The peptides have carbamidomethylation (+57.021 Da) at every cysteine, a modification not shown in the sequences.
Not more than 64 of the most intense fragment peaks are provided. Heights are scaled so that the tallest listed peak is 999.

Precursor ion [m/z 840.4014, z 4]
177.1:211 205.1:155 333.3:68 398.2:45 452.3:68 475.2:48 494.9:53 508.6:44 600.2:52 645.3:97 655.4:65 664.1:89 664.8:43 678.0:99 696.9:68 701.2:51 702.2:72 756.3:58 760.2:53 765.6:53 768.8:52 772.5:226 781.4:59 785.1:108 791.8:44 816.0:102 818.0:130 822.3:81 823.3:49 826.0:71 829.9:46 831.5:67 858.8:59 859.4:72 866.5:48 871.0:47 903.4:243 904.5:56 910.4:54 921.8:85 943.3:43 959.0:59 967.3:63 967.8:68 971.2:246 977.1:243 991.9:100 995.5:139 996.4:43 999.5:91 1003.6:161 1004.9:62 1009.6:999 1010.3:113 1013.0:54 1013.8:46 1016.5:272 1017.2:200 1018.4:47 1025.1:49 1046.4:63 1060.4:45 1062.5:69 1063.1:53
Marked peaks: a2 177.1, b2 205.1, b3 333.3, y19 3+ 678.0, y6 701.2, y7 772.5, p-H3PO4 4+ 816.0, y15 2+ 818.0, y8 903.4, y8 13C 904.5, y17 2+ 910.4, y28-H3PO4 3+ or y27 3+ 977.1, y9-NH3 999.5, y28 3+ 1009.6, y9 1016.5, b20-H3PO4 2+ 1025.1
Possible peptides:
* GFQPSRPTAQQEPDGKPASS[+79.9663]PVIMASQTTHK [75%]
* GFQPSRPTAQQEPDGKPAS[+79.9663]SPVIMASQTTHK [20%]
Protein's organism: Mus musculus
Measured neutral mass: 3357.576 Da

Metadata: The origin of the sample is Mus musculus. Sample details: material: oncogene-expressing (E1A, HRas G12V) mouse embryonic fibroblasts; genotype: Rnf144b knockdown (shRNA); medium: DMEM with 10% FBS. Digestion protease: trypsin. The spectra come from Orbitrap Eclipse, and fragmentation was by HCD. Fragment m/z values are accurate only to about 0.5.